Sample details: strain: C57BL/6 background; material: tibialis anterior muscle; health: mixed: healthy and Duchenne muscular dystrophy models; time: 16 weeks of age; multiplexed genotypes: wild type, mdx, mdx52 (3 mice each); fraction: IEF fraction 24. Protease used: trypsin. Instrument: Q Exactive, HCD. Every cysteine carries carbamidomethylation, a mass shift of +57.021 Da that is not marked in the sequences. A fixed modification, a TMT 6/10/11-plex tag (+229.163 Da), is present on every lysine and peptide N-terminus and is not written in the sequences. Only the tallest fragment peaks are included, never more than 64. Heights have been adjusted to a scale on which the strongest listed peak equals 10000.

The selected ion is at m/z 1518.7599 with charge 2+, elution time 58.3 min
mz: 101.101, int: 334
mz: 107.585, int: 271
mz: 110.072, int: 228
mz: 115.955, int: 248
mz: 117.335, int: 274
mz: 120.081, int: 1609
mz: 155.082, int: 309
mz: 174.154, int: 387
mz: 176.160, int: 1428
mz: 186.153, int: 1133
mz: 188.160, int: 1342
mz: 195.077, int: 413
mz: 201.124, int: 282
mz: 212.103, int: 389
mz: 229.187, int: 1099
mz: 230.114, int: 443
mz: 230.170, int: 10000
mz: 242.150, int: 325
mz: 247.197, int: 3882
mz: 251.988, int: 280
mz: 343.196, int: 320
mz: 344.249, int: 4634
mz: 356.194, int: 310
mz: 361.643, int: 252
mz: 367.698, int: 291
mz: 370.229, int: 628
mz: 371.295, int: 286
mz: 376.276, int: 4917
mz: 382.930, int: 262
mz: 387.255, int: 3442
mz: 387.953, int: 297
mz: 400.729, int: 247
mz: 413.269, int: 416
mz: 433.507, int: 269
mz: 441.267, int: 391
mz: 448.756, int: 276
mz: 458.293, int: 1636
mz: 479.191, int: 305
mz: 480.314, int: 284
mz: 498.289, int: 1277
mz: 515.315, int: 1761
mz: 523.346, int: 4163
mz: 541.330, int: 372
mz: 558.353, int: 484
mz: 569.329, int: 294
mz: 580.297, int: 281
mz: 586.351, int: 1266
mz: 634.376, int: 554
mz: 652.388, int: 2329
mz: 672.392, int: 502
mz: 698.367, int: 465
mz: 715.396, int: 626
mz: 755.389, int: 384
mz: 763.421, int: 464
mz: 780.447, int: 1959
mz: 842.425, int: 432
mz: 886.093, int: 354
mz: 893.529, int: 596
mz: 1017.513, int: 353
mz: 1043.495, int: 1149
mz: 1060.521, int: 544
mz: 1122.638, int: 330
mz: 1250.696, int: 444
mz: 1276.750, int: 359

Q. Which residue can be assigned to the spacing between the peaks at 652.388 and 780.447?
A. Delta = 128.059; match: glutamine (Q) (residue mass 128.059).

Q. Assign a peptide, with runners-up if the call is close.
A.
1) R[+0.9840]AGAEGSSNVFSMFDQTQIQEFK (strong, 90%)

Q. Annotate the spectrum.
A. immonium F 120.081; int. QT-H2O 212.103; int. QT 230.114; tag ion 230.170; int. QI 242.150; int. TQI 343.196; y(1) 376.276; b(1) 387.255; b(2)-NH3 441.267; b(2) 458.293; b(3)-NH3 498.289; b(3) 515.315; y(2) 523.346; a(4) 558.353; b(4)-NH3 569.329; b(4) 586.351; y(3)-H2O 634.376; y(3) 652.388; b(5)-NH3 698.367; b(5) 715.396; b(6)-NH3 755.389; y(4)-NH3 763.421; y(4) 780.447; b(7)-NH3 842.425; y(5) 893.529; b(9)-NH3 1043.495; b(9) 1060.521; y(7) 1122.638; y(8) 1250.696

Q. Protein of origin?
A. Myosin regulatory light chain 11 (Myl11, P97457), residues 9 to 31.

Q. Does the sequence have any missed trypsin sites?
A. Missed sites: 0.

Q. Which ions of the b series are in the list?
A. b1, b2, b3, b4, b5 and b9.

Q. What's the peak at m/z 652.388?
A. The signal at m/z 652.388 corresponds to y(3), namely the last 3 residues (EFK), charge 1+.